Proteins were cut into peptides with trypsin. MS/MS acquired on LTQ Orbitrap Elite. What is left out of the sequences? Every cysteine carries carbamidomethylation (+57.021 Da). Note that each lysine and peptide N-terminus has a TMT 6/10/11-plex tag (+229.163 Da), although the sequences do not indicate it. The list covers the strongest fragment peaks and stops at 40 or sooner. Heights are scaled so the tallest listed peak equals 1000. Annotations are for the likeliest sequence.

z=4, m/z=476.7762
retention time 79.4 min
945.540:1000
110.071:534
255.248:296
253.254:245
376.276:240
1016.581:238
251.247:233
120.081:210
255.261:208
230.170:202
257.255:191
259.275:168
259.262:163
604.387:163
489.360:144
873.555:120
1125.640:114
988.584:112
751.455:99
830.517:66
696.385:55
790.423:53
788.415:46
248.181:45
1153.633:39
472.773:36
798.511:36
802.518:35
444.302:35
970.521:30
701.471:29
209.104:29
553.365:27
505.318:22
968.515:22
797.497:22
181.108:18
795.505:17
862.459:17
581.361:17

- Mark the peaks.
  * 376.28 = y1
* 489.36 = y2
* 604.39 = y3
* 751.46 = y4
* 701.47 = b2
* 830.52 = b3
* 945.54 = b4
* 1016.58 = b5
* 1153.63 = b6
* 802.52 = a3
* 988.58 = a5
* 1125.64 = a6
* 181.11 = internal AH-CO
* 209.10 = internal AH
* 110.07 = imm(H)
* 120.08 = imm(F)
* 230.17 = tag ion

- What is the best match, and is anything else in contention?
  KNEN[Deamidated]AHFDIK
ID confidence: confident